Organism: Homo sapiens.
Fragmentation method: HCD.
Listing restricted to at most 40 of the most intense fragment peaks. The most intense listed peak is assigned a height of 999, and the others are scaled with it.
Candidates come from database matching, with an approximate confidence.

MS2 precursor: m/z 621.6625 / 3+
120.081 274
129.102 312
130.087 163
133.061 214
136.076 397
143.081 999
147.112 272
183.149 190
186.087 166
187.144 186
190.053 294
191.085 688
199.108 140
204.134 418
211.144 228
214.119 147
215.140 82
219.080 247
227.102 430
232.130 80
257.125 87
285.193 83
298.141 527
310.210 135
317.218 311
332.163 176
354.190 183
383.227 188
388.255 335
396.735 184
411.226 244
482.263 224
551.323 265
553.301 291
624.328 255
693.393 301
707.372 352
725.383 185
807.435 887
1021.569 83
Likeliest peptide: SMPEALAAATINAAYALGK
Estimated probability: 0.99
Calculated monoisotopic mass: 1861.9608 Da
Error: +2.6 ppm
Bond coverage: 9 of 18
Source protein: Probable imidazolonepropionase (AMDHD1, Q96NU7)
Residues: 358-376
Observed mass: 1861.966 Da
Order taken from the database: S1-M2, P3-A9, T10-I11
Interpreted peaks:
y1-H2O: 129.102
y1-NH3: 130.087
immonium Y: 136.076
y1: 147.112
a2: 191.085
y2: 204.134
int AAA: 214.119
b2: 219.080
int NAA: 257.125
int PEA: 298.141
y3: 317.218
y4: 388.255
int PEAL: 411.226
int PEALA: 482.263
y5: 551.323
int PEALAA: 553.301
y7: 693.393
y8: 807.435
y10: 1021.569